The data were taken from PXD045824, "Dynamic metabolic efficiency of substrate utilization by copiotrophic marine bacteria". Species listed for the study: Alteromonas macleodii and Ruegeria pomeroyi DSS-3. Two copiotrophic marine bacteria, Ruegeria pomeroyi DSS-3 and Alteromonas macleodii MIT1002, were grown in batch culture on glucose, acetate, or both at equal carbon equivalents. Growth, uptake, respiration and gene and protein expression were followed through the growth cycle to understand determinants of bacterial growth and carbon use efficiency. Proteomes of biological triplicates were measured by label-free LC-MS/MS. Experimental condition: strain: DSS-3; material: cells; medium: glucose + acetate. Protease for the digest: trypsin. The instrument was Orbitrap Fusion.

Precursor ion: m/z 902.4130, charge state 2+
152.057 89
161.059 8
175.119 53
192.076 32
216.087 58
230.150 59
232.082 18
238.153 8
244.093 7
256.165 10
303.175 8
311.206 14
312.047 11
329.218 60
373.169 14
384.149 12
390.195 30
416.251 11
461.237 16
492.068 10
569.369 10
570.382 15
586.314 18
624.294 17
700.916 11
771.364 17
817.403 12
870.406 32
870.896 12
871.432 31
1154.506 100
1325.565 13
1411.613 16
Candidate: TKVSSM(+15.99)PGNDFYANEK
P(correct): 99%
Molecular formula: C77H118N20O28S; Monoisotopic mass: 1802.8145 Da; Precursor mass error: -1.7 ppm; Backbone bonds with an ion: 8 of 15; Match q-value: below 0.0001; Taxon: Ruegeria pomeroyi; Observed mass: 1802.811 Da; Order not shown by the fragments: T1-K2, S5-M6, P7-D10, N14-K16
Annotation:
- 390.195: y3
- 461.237: y4
- 624.294: y5
- 771.364: y6
- 1154.506: y10
- 230.150: b2
- 329.218: b3
- 416.251: b4
- 373.169: y3-17
- 1411.613: y13-64
- 311.206: b3-18
- 586.314: b6-64
- 1325.565: b12-18
- 244.093: internal NE
- 384.149: internal PGND